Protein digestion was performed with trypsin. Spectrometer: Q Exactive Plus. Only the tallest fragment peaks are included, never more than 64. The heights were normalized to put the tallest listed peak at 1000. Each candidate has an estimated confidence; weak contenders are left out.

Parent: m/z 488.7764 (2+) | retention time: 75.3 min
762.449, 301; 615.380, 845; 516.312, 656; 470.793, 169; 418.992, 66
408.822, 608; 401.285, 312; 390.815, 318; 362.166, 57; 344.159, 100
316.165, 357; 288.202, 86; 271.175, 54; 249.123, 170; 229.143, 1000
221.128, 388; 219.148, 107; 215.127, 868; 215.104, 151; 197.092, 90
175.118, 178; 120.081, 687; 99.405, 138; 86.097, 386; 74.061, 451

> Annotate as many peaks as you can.
74.061	imm(T)
86.097	imm(L/I)
120.081	imm(F)
175.118	y1
197.092	b2-H2O
215.104	b2
221.128	internal TF-CO
249.123	internal TF
271.175	y2-NH3
288.202	y2
344.159	b3-H2O
362.166	b3
401.285	y3
516.312	y4
615.380	y5
762.449	y6

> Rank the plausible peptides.
(ac)-ATFVDILR
Confidence: very strong, 99%
Lower-ranked matches: none

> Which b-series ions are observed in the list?
b2 and b3.

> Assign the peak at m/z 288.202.
The ion at m/z 288.202 is y2, corresponding to the last 2 residues (LR), charge 1+.

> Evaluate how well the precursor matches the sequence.
With a calculated m/z of 488.7767, the error comes to -0.7 ppm.